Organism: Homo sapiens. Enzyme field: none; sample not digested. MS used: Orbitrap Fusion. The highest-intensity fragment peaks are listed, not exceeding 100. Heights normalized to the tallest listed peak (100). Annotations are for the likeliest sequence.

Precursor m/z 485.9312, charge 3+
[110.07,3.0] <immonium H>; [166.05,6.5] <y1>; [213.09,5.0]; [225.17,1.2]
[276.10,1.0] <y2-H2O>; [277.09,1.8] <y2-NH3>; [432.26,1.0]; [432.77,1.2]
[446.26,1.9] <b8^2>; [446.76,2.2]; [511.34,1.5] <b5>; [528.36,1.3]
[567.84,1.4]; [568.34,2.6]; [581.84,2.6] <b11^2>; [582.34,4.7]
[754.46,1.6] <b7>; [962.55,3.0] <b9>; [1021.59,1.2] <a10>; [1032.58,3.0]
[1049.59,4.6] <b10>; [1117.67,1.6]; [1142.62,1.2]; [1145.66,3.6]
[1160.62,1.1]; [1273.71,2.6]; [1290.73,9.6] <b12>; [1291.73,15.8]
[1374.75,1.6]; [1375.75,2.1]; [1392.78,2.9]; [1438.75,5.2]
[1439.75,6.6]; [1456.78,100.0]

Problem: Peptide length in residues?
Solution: It has 13 residues.

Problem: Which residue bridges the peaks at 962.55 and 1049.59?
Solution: Gap of 87.04 observed, consistent with residue mass 87.03 for serine (S).

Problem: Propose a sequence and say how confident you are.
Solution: RIIGAKDHASIQM(ox)
Confidence: 99%
Competing matches: n/a

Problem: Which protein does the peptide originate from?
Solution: Small ribosomal subunit protein eS21 (RPS21, P63220), residues 22 to 34.

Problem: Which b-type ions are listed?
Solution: b5, b7, b8, b9, b10, b11 and b12.